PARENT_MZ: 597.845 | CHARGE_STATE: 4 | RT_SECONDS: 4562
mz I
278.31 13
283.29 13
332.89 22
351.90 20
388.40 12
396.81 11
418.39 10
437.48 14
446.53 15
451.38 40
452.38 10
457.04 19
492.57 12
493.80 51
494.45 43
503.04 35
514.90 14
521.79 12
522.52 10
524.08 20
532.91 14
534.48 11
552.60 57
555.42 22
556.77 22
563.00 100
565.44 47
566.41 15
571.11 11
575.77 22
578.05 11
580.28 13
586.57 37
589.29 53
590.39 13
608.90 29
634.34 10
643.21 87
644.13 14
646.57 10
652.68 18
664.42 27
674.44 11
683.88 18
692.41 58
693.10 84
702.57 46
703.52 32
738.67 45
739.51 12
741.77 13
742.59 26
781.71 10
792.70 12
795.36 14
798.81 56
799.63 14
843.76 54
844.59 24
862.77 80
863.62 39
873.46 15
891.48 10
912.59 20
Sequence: (tmtpro)-GLDVDSLVIEHIQ(deam)VNK(tmtpro)
Confidence: weak, 55%
Alternatives: (tmtpro)-GLDVDSLVIEHIQVNK(tmtpro) at M+1, very weak, 20%
Precursor neutral mass: 2387.351 Da
Ions assigned (best match):
  451.38 y1
  452.38 y1 M+1
  522.52 y6^2
  552.60 b8^2
  565.44 y2
  566.41 y2 M+1
  608.90 b9^2
  643.21 y8^2
  664.42 y3
  693.10 y9^2
  798.81 b12^2
  873.46 b6-H2O
  891.48 b6
  912.59 b14^2

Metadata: The sample comes from Homo sapiens. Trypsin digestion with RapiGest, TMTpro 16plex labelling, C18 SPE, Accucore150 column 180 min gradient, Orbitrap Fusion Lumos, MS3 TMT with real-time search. The sample: strain: HEK293T; material: cultured cells; extract: AHA-labelled newly synthesized proteins, streptavidin enrichment. The digesting enzyme was trypsin. Fragmentation by CID; spectra measured on Orbitrap Fusion Lumos. Expect fragment mass errors of up to 0.5 m/z.